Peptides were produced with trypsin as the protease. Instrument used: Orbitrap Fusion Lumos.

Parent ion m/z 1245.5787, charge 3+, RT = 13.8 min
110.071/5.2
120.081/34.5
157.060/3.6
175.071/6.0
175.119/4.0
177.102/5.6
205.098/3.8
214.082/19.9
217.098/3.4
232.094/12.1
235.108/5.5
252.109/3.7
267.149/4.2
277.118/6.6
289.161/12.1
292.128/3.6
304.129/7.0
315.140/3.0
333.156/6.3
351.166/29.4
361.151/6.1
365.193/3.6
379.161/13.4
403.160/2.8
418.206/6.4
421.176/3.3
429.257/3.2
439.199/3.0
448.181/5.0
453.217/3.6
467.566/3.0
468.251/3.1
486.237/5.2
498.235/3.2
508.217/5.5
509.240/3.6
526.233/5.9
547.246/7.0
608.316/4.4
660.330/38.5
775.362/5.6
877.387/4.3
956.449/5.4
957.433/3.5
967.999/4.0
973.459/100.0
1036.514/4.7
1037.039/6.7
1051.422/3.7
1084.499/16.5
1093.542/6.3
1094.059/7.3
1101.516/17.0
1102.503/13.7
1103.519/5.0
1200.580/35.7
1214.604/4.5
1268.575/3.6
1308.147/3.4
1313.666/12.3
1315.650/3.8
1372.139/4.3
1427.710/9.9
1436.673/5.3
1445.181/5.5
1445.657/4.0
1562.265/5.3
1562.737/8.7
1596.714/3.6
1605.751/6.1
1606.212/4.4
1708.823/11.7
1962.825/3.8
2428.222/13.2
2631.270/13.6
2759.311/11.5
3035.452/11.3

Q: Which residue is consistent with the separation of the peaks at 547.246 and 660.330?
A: Gap of 113.084 observed, consistent with residue mass 113.084 for leucine or isoleucine (L/I).

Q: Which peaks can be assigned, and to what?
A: y1 (175.119), y2 (289.161), y3 (418.206), y4 (547.246), y5 (660.330), y6 (775.362), y8 (973.459), y9 (1101.516), y10 (1200.580), y11 (1313.666), y12 (1427.710), y15 (1708.823), y17^2+ (967.999), y18^2+ (1036.514), y19^2+ (1093.542), y21 (2428.222), y21^2+ (1214.604), y23^2+ (1315.650), y24 (2759.311), y26 (3035.452), b2 (175.071), b3 (232.094), b4 (379.161), b5 (526.233), y9-NH3 (1084.499), b2-H2O (157.060), b3-H2O (214.082), b4-H2O (361.151), b5-H2O (508.217), a4 (351.166), a5 (498.235), internal GF-CO (177.102), internal GF (205.098), internal FS-H2O (217.098), internal FS (235.108), internal NH (252.109), internal FE (277.118), internal SGF (292.128), internal NHL (365.193), internal SGFF (439.199), H immonium (110.071), F immonium (120.081)

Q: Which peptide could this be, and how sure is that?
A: SSGFFSSFEESDIENHLISGHNIVQPTDIEENR
ID confidence: firm
Alternative assignments: nothing close

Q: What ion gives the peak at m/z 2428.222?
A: The signal at m/z 2428.222 is annotated y21: the last 21 residues (IENHLISGHNIVQPTDIEENR), charge 1+.

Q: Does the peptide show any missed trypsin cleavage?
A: There are none.